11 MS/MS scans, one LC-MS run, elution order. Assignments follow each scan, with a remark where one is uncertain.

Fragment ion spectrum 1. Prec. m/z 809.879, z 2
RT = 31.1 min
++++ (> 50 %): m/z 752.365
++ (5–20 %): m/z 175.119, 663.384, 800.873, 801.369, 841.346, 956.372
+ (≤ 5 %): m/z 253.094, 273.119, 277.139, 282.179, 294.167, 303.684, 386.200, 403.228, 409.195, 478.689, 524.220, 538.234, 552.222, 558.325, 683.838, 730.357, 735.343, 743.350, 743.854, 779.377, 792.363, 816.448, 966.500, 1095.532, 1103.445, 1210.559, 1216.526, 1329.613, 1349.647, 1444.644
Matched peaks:
  175.119 y1+
  403.228 y3+
  663.384 y5+
  966.500 y8+
  1095.532 y9+
  1210.559 y10+
  683.838 y11++
  752.365 y12++
  253.094 b2+
  409.195 b3+
  524.220 b4+
  841.346 b7+
  956.372 b8+
  478.689 b8++
  1103.445 b9+
  552.222 b9++
  1216.526 b10+
  1329.613 b11+
  1444.644 b12+
  273.119 y2-NH3+
  386.200 y3-NH3+
  1349.647 y11-NH3+
  743.350 y12-H2O++
  743.854 y12-NH3++
  800.873 precursor-H2O++
  801.369 precursor-NH3++
  294.167 internal HR
  538.234 internal HRN(deam)E
Likeliest peptide: DHRN(deam)ESTDFIIDR
Probability: 0.99
PTMs: deamidation on N4
Order not fixed by the main ion series: S6-T7

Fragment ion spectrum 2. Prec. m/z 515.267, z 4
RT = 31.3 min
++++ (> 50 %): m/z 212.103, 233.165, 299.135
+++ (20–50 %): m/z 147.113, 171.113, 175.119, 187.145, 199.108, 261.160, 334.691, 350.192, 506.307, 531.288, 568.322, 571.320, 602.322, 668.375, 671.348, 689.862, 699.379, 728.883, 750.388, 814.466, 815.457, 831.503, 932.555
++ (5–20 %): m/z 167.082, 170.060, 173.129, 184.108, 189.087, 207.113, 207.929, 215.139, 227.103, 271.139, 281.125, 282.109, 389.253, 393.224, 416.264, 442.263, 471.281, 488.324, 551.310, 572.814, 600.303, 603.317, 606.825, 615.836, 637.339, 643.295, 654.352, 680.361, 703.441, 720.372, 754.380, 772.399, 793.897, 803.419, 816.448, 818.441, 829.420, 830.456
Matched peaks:
  147.113 y1+
  389.253 y3+
  488.324 y4+
  442.263 y7++
  572.814 y9++
  637.339 y10++
  750.388 y12++
  793.897 y13++
  261.160 b2+
  233.165 a2+
Likeliest peptide: IFPNSPEENFSHK(carb)VNKK
Probability: 0.35
Alternatives: (carb)-IFPNSPEENFSHKVNKK, 0.20
Same sequence; the site is what is uncertain.

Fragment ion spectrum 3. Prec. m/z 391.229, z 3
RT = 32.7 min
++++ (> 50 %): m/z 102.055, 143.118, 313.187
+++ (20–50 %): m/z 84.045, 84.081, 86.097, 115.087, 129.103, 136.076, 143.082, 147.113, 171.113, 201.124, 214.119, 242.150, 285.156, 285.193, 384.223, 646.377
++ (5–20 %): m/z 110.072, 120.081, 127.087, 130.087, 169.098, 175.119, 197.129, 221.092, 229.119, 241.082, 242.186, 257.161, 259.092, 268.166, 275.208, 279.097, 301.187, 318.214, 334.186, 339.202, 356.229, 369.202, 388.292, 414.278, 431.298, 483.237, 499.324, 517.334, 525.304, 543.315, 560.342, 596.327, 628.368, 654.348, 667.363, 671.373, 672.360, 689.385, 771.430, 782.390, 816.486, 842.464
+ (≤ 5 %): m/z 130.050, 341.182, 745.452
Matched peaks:
  147.113 y1+
  318.214 y2+
  431.298 y3+
  560.342 y4+
  689.385 y5+
  171.113 b2+
  242.150 b3+
  313.187 b4+
  384.223 b5+
  129.103 y1-H2O+
  130.087 y1-NH3+
  301.187 y2-NH3+
  543.315 y4-NH3+
  671.373 y5-H2O+
  672.360 y5-NH3+
  771.430 y6-NH3+
  842.464 y7-NH3+
  143.118 a2+
  285.193 a4+
  356.229 a5+
  115.087 internal AA-CO
  143.082 internal AA
  201.124 internal VE-CO
  214.119 internal AAA
  229.119 internal VE
  241.082 internal EE-H2O
  259.092 internal EE
  84.045 immonium E-H2O
  84.081 immonium K-NH3
  86.097 immonium L/I
  102.055 immonium E
Likeliest peptide: AVAAAVEELK(carb)K
Probability: 0.85
PTMs: carbamylation on K10
Order not fixed by the main ion series: A1-V2

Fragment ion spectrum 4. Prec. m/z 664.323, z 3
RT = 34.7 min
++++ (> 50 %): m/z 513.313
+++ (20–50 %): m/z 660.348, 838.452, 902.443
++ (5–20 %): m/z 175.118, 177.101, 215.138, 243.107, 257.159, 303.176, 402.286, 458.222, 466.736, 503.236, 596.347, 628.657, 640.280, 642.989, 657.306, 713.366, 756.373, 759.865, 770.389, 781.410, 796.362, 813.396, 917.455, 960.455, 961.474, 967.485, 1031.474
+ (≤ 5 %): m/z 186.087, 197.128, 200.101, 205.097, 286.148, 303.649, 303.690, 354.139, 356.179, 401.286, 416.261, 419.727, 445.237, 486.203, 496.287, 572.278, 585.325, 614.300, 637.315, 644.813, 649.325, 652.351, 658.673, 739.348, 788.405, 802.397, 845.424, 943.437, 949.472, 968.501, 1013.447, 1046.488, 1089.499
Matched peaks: -
Likeliest peptide: unknown

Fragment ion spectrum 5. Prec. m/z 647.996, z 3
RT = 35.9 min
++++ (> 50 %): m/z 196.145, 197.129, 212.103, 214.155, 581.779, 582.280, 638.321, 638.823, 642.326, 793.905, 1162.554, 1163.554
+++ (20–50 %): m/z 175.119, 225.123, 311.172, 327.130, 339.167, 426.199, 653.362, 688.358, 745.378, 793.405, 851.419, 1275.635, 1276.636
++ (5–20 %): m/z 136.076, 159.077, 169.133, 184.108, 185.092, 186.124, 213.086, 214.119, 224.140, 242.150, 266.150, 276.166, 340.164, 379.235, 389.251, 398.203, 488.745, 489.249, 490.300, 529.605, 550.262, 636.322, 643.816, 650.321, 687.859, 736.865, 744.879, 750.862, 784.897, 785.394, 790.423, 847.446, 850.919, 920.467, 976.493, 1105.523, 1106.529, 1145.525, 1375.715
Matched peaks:
  175.119 y1+
  276.166 y2+
  389.251 y3+
  490.300 y4+
  653.362 y5+
  790.423 y6+
  976.493 y7+
  488.745 y7++
  1105.523 y8+
  1162.554 y9+
  581.779 y9++
  1275.635 y10+
  638.321 y10++
  687.859 y11++
  744.879 y12++
  793.405 y13++
  850.919 y14++
  242.150 b2+
  186.124 y3-H2O++
  1145.525 y9-NH3+
  784.897 y13-NH3++
  224.140 b2-H2O+
  225.123 b2-NH3+
  339.167 b3-H2O+
  550.262 b5-H2O+
  650.321 b6-NH3+
  214.155 a2+
  642.326 precursor-NH3+++
  184.108 internal PN-CO
  185.092 internal DP-CO
  212.103 internal PN
  213.086 internal DP
  214.119 internal NV
  311.172 internal PNV
  327.130 internal DPN
  426.199 internal DPNV
  136.076 immonium Y
  489.249 y7++ isotope
  785.394 y13-NH3++ isotope
  1106.529 y8+ isotope
  1163.554 y9+ isotope
Likeliest peptide: QIDPNVIGEE(cam)HYTITR
Probability: 0.55
Alternatives: QIDPNVIGEEH(cam)YTITR, 0.15
Same sequence; the site is what is uncertain.

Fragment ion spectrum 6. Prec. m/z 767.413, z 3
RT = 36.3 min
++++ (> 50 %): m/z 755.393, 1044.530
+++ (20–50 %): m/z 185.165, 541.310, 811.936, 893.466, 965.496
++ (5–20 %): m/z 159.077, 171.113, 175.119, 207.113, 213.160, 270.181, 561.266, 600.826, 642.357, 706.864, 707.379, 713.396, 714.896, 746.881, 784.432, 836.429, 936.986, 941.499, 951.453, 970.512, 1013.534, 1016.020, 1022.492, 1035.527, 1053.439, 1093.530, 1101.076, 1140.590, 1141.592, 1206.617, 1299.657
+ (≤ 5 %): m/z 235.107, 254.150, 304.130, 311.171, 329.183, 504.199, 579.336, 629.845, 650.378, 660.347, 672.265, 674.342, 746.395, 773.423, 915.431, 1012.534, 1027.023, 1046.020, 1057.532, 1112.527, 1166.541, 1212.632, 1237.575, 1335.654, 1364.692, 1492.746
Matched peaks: -
Likeliest peptide: unassigned

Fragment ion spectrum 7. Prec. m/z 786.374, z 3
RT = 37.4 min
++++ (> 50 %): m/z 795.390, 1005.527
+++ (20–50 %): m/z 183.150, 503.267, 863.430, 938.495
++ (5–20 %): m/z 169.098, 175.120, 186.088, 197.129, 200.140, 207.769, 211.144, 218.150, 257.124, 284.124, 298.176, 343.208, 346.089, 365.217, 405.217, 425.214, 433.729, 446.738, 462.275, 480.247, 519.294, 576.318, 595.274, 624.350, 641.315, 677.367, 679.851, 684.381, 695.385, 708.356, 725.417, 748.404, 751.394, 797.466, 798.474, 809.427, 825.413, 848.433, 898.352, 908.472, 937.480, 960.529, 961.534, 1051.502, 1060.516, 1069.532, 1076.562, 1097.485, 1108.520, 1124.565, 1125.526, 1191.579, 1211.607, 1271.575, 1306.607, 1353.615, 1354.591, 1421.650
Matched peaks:
  218.150 y2+
  365.217 y3+
  462.275 y4+
  519.294 y5+
  576.318 y6+
  677.367 y7+
  748.404 y8+
  863.430 y9+
  1051.502 y11+
  1108.520 y12+
  1271.575 y13+
  825.413 b8+
  938.495 b9+
  200.140 y2-H2O+
  284.124 internal PDA
Likeliest peptide: IKGENPDAIM(ox)YGGMDATGGPFAK at M+1
Probability: 0.98
PTMs: oxidation on M10
Order not fixed by the main ion series: I1-A8, G13-M14, A22-K23

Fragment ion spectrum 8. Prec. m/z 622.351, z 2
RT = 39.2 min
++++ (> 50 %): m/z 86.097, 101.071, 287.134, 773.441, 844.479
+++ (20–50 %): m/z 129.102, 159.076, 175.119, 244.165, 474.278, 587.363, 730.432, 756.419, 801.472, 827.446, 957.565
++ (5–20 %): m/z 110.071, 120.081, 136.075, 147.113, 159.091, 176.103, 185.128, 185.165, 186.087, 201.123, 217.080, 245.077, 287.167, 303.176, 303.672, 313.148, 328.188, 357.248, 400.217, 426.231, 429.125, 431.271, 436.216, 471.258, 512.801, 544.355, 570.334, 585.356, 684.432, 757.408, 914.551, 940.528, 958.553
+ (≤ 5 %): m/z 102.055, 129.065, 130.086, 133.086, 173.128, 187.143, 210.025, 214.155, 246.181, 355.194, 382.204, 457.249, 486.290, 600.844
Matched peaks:
  175.119 y1+
  303.176 y2+
  474.278 y3+
  587.363 y4+
  773.441 y5+
  844.479 y6+
  957.565 y7+
  159.076 b2+
  287.134 b3+
  400.217 b4+
  471.258 b5+
  457.249 y3-NH3+
  570.334 y4-NH3+
  756.419 y5-NH3+
  827.446 y6-NH3+
  940.528 y7-NH3+
  382.204 b4-H2O+
  185.128 internal LA
  186.087 internal GQ
  86.097 immonium L/I
  101.071 immonium Q
  159.091 immonium W
Likeliest peptide: TGQLAWLK(carb)QR
Probability: 0.90
PTMs: carbamylation on K8
Order not fixed by the main ion series: T1-G2

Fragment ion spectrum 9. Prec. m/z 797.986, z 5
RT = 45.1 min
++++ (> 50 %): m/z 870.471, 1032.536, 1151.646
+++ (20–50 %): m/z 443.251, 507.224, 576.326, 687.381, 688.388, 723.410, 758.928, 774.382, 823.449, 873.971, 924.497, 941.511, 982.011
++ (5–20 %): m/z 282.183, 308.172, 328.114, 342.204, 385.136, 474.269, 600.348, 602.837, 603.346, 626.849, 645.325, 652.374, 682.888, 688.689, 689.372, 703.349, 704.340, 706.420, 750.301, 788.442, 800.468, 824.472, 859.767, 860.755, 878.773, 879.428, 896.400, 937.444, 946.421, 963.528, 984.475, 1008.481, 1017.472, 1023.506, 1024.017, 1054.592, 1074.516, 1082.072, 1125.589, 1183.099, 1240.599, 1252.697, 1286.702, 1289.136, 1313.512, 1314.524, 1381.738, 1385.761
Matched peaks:
  602.837 y11++
  652.374 y12++
  723.410 y14++
  758.928 y15++
  823.449 y16++
  873.971 y17++
  924.497 y18++
  982.011 y19++
  1032.536 y20++
  688.689 y20+++
  1082.072 y21++
  1125.589 y22++
  1183.099 y23++
  1240.599 y24++
  1289.136 y25++
  859.767 y25+++
  878.773 y26+++
  750.301 b6+
  946.421 b8+
  1017.472 b9+
  1286.702 y12-NH3+
  1024.017 y20-NH3++
  308.172 internal HAV
  328.114 internal PDD
  385.136 internal GPDD
  507.224 internal PFFD
  703.349 internal PFFDPV
Likeliest peptide: DQPFFDPVAYGNGPDDSVTDTTEAAAVTHHAVTIGGRR at M+1
Probability: 0.65
Alternatives: DQPFFDPVAYGN(deam)GPDDSVTDTTEAAAVTHHAVTIGGRR, 0.20
Either deamidation, or the instrument picked a heavier isotope.

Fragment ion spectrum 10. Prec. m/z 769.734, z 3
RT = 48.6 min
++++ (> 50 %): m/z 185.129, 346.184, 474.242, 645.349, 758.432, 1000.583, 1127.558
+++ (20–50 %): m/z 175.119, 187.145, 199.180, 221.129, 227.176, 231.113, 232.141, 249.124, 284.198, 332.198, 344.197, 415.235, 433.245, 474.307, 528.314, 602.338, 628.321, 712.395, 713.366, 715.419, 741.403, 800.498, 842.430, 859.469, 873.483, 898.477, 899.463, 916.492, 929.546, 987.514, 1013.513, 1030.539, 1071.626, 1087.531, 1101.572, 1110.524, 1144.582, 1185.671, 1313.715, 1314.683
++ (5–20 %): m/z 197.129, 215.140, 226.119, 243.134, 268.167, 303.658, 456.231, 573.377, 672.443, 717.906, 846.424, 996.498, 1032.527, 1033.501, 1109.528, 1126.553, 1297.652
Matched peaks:
  175.119 y1+
  232.141 y2+
  346.184 y3+
  474.242 y4+
  645.349 y5+
  758.432 y6+
  859.469 y7+
  916.492 y8+
  1030.539 y9+
  1144.582 y10+
  1314.683 y12+
  185.129 b2+
  332.198 b3+
  433.245 b4+
  456.231 y4-H2O+
  628.321 y5-NH3+
  741.403 y6-NH3+
  898.477 y8-H2O+
  899.463 y8-NH3+
  1013.513 y9-NH3+
  1127.558 y10-NH3+
  1297.652 y12-NH3+
  415.235 b4-H2O+
  528.314 b5-H2O+
  1032.527 b10-H2O+
  1033.501 b10-NH3+
  187.145 internal TL-CO
  197.129 internal TL-H2O
  215.140 internal TL
  221.129 internal FT-CO
  231.113 internal FT-H2O
  243.134 internal LE
  249.124 internal FT
Likeliest peptide: AIFTLENGFGINNGTLK(carb)QNGR
Probability: 0.90
PTMs: carbamylation on K17
Order not fixed by the main ion series: A1-I2, L5-F9, G10-I11

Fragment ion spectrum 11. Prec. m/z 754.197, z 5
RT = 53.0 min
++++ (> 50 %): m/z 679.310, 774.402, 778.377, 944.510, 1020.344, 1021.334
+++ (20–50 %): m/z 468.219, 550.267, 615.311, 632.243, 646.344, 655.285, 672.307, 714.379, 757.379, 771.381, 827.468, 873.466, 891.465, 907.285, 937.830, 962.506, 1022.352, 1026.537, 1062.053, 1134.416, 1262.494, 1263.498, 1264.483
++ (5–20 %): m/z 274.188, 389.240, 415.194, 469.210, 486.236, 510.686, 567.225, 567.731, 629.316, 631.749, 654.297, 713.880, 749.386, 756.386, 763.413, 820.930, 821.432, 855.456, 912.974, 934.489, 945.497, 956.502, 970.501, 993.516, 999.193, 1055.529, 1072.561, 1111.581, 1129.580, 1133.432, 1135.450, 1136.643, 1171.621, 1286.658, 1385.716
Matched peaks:
  389.240 y3+
  646.344 y5+
  774.402 y6+
  873.466 y7+
  944.510 y8+
  1072.561 y9+
  1171.621 y10+
  1286.658 y11+
  1385.716 y12+
  937.830 y25+++
  999.193 y27+++
  415.194 b5+
  486.236 b6+
  672.307 b7+
  771.381 b8+
  629.316 y5-NH3+
  756.386 y6-H2O+
  757.379 y6-NH3+
  855.456 y7-H2O+
  1055.529 y9-NH3+
  891.465 y15-NH3++
  468.219 b6-H2O+
  469.210 b6-NH3+
  654.297 b7-H2O+
  655.285 b7-NH3+
Likeliest peptide: AGANTAWVPSPTAATLHALHYHLVDVQAVQQELEK at M+1
Probability: 0.90
PTMs: none
Order not fixed by the main ion series: A1-T5, P9-S10, P11-L23, Q31-E32, L33-K35

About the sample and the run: Species of origin: Burkholderia sp. H5.7(2011). Experimental condition: strain: SRS-46; genome: SAMN08567954; material: cells; treatment: untreated (no uranium); dose: 0 µM uranium; time: 1 day; medium: 4 M medium with 0.04% yeast extract. Digestion protease: trypsin. Measurements were performed with Q Exactive as the instrument.